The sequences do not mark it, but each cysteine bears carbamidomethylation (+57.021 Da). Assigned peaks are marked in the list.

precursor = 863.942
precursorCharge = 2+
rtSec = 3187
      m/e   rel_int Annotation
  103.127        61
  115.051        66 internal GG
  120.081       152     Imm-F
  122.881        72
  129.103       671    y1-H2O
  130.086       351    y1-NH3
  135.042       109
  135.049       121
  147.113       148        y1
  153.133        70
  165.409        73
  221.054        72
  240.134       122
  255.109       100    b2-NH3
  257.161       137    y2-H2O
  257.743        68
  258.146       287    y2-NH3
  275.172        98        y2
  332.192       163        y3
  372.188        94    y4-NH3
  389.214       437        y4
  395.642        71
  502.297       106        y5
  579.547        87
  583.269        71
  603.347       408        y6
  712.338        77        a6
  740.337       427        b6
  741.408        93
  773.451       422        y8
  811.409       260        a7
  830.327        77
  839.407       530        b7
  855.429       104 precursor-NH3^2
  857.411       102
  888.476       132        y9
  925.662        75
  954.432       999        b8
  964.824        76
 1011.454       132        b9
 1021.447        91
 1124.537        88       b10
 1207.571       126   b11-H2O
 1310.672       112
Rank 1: DRSSFFVN(+0.98)GLTLGGQK [99%]
Modifications: deamidation on N8
Calculated mass: 1725.8686 Da
Matched intensity: 80%
Bonds covered: 10 of 15
From protein: Profilin-1 (Pfn1, P62962)
Residues: 55-70
Order not fixed by the main ion series: D1-F6

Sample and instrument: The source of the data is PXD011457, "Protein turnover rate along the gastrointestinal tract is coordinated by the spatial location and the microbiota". The sample under study is from Mus musculus. Conditions of this sample: treatment: germ-free. The enzyme used for digestion was trypsin. Spectra were acquired by HCD fragmentation.